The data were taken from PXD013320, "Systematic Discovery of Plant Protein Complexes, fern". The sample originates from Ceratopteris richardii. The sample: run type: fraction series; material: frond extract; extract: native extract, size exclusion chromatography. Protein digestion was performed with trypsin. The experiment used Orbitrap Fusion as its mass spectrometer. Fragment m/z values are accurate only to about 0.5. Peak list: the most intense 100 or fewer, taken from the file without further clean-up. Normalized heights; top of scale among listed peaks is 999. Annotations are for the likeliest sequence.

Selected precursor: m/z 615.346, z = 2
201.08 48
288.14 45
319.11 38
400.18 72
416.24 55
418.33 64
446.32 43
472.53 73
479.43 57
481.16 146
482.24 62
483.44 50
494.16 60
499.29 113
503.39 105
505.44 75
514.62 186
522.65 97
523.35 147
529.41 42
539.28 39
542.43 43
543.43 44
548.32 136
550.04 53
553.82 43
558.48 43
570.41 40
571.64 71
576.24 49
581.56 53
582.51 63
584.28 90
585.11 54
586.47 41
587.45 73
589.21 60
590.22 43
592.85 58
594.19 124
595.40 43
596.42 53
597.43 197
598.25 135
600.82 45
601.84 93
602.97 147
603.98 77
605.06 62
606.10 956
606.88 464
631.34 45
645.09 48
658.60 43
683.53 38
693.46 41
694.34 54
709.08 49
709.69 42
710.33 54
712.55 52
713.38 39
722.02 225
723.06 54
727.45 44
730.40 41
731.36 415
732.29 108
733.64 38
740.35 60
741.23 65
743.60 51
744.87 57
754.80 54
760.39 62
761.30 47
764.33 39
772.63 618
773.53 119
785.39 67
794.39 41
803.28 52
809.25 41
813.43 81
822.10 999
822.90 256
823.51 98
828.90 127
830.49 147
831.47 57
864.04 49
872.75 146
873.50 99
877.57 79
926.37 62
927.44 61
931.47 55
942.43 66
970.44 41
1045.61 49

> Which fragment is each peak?
288.14,y2+ +LR
416.24,y3+ +Q
503.39,y4+ +S
731.36,y6+ +DL
830.49,y7+ +V
931.47,y8+ +T
1045.61,y9+ +N
523.35,y9++
400.18,b4+
499.29,b5+ +V
727.45,b7+ +DL
942.43,b9+ +SQ
813.43,y7-NH3+
481.16,b5-H2O+
597.43,b6-NH3+
606.10,parent-H2O++
732.29,y6+ M+1
831.47,y7+ M+1

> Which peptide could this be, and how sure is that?
* LANTVDLSQLR [0.99]

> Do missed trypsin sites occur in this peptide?
No site was missed.

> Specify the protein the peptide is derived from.
Cytochrome b-c1 complex subunit Rieske, mitochondrial (KP509_27G015400, A0A8T2RFN4), residues 185 to 195.

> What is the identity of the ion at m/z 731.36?
m/z 731.36 is identified as y6+, representing the last 6 residues (DLSQLR), charge 1+.